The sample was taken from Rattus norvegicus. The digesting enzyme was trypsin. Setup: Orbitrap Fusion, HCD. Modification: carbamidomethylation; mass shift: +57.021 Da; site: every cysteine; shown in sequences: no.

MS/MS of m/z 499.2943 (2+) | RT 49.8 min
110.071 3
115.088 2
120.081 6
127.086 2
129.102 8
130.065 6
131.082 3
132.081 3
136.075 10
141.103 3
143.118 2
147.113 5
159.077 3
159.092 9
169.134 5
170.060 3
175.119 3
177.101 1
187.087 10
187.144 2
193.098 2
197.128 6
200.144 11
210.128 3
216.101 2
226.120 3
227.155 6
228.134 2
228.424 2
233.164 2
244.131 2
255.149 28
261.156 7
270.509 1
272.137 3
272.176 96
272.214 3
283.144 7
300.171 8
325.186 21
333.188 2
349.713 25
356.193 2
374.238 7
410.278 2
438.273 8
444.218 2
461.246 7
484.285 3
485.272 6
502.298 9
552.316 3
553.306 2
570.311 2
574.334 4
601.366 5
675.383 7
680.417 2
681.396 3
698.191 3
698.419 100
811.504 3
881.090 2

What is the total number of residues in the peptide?
8 residues in total.

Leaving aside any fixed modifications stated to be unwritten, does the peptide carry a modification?
The answer is no.

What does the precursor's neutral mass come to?
Taking the proton mass 1.00728 off the m/z and then multiplying by 2 gives 996.574 Da.

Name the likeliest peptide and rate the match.
WIPVQINK
Estimated probability: 0.99

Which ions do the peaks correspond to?
129.102 [y1-H2O]; 147.113 [y1]; 159.092 [immonium W]; 169.134 [internal-PV-CO]; 197.128 [internal-PV]; 228.134 [internal-VQ]; 244.131 [y2-NH3]; 261.156 [y2]; 272.176 [a2]; 300.171 [b2]; 325.186 [internal-PVQ]; 349.713 [y6++]; 356.193 [internal-QIN]; 374.238 [y3]; 438.273 [internal-IPVQ]; 484.285 [y4-H2O]; 485.272 [y4-NH3]; 502.298 [y4]; 552.316 [internal-PVQIN]; 601.366 [y5]; 681.396 [y6-NH3]; 698.419 [y6]; 811.504 [y7]

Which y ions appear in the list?
y1, y2, y3, y4, y5, y6 and y7.

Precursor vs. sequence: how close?
Theoretical m/z = 499.2951, thus error = -1.6 ppm.

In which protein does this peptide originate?
Integrin subunit alpha D (Itgam, A0A0G2K4L8), residues 972 to 979 (not unique: other genes encoding it, 1).